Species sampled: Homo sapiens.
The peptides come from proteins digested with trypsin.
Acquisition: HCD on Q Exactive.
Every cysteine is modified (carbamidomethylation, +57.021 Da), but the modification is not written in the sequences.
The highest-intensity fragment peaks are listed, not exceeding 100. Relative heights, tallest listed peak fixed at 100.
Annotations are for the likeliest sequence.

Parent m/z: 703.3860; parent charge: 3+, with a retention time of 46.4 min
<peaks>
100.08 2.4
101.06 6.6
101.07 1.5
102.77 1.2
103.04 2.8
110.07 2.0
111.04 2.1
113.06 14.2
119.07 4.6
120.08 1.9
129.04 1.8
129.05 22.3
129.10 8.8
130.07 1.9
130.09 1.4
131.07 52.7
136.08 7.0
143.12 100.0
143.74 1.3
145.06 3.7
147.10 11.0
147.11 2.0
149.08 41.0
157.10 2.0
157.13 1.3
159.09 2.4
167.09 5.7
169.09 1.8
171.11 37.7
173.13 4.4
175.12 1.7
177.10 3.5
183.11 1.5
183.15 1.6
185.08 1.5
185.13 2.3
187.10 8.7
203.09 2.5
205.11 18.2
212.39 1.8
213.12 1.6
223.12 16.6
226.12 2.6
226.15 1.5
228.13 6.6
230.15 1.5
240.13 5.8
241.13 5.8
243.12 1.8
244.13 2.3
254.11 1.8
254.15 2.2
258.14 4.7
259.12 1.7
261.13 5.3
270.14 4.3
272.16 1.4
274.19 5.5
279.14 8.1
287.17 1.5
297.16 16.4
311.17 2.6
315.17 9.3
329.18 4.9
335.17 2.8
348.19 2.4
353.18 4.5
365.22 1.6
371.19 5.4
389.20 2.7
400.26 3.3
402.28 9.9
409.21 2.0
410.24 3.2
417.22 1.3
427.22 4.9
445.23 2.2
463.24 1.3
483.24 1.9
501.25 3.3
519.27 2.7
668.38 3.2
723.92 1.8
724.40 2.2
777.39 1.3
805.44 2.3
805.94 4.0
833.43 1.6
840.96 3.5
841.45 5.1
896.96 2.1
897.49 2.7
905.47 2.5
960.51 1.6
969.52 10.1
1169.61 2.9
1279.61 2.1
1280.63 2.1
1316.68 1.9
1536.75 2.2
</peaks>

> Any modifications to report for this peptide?
No, none to report.

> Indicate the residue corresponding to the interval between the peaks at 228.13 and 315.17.
A difference of 87.04 is observed; it matches serine (S), residue mass 87.03.

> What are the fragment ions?
110.07,immonium H
120.08,immonium F
129.10,y_1-H2O
130.09,y_1-NH3
136.08,immonium Y
143.12,a_2
147.11,y_1
171.11,b_2
226.12,internal-VGS-H2O
228.13,b_3
240.13,internal-GSI-H2O
244.13,internal-VGS
254.15,internal-SIA-H2O
258.14,internal-GSI
272.16,internal-SIA
287.17,a_4
297.16,b_4-H2O
315.17,b_4
329.18,internal-GSIA
348.19,internal-IAY
402.28,y_3
410.24,b_5-H2O
519.27,internal-FTNR
668.38,y_5
805.44,y_12++
805.94,y_12++ 13C
840.96,y_13++
897.49,y_14++
960.51,y_16-H2O++
969.52,y_16++
1169.61,y_9-NH3
1316.68,y_10-NH3

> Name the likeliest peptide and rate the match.
AVGSIAYLFFTNRHEVRK
Assignment confidence: 0.99

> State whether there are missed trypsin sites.
2 missed, following R13 and R17.